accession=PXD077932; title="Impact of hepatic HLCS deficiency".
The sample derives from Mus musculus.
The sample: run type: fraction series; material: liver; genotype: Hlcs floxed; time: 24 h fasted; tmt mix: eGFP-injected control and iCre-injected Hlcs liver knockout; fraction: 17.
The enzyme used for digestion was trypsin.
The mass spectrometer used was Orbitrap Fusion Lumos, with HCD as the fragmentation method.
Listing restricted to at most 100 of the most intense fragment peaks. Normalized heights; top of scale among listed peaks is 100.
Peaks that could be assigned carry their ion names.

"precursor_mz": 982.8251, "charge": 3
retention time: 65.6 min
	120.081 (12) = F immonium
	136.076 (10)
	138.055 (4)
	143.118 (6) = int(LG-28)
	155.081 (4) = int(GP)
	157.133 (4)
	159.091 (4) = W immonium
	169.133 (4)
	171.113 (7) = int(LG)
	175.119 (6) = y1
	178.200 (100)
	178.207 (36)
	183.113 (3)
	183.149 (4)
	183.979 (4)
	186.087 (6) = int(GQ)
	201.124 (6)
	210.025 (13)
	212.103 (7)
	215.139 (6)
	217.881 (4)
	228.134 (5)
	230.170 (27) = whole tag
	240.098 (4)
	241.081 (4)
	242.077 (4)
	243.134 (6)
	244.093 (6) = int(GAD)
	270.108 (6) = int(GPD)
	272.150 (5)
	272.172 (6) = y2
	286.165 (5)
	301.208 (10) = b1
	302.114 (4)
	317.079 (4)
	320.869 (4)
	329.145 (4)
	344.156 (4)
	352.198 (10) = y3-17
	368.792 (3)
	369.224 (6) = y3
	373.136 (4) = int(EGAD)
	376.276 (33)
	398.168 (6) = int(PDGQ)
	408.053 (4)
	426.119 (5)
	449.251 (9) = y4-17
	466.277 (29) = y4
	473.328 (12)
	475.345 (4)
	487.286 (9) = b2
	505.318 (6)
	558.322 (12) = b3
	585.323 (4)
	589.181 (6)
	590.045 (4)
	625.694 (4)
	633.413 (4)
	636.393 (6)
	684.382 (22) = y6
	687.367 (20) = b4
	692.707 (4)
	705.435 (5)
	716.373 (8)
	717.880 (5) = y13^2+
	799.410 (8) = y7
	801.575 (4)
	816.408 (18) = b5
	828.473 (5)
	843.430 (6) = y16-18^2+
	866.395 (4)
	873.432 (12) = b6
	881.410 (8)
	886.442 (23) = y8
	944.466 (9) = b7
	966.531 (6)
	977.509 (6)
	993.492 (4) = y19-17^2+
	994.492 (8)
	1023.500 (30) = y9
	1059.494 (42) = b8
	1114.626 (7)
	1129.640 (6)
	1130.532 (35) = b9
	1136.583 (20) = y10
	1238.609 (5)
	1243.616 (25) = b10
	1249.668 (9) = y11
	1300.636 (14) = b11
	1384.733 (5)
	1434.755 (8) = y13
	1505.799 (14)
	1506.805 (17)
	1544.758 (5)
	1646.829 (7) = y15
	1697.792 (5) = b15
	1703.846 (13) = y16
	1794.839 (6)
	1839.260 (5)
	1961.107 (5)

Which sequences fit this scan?
[TMT6plex]-AWAEEGADALGPDGQLLHSDAFPPPR
Posterior probability: 0.99

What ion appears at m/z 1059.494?
The peak at m/z 1059.494 is the ion b8, which here means the first 8 residues (AWAEEGAD), charge 1+.

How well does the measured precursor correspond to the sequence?
Theoretical m/z = 982.8243, thus error = +0.8 ppm.

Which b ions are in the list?
b1, b2, b3, b4, b5, b6, b7, b8, b9, b10, b11 and b15.